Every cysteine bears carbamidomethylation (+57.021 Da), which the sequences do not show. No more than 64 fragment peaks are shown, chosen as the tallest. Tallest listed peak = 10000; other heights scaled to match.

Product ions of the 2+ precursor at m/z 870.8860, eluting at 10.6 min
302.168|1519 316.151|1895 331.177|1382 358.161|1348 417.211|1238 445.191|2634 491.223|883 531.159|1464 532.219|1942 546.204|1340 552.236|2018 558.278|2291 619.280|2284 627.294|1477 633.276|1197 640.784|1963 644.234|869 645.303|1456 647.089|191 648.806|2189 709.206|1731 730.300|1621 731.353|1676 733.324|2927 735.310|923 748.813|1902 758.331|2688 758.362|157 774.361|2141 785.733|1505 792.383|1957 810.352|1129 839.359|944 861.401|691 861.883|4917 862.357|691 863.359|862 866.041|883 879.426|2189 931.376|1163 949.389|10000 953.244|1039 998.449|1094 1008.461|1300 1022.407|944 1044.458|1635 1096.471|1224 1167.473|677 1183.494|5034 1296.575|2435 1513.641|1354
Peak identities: 491.223 is y4, 619.280 is y5 +Q, 733.324 is y6 +N, 862.357 is y7 +E, 949.389 is y8 +S, 1096.471 is y9 +F, 1183.494 is y10 +S, 1296.575 is y11 +L, 648.806 is y11(2+), 316.151 is b3 +DLS, 445.191 is b4 +E, 558.278 is b5 +L, 645.303 is b6 +S, 792.383 is b7 +F, 879.426 is b8 +S, 1008.461 is b9 +E, 931.376 is y8-18, 627.294 is b6-18, 774.361 is b7-18, 861.401 is b8-18, 861.883 is precursor-18(2+)
Match: DLSELSFSENQDSNR
Estimated probability: 99%
Also possible: n/a
Elemental formula: C70H109N21O31 | Calculated monoisotopic mass: 1739.7598 Da | Error: -1.4 ppm | Intensity explained: 57% | Cleavages seen: 9 of 14 | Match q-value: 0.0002

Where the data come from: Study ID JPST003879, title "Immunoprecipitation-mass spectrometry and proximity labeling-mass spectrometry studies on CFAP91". The biological source of the sample is Mus musculus. The sample: method: nanoLC-MS/MS, timsTOF Pro. Peptides were generated by digestion with trypsin.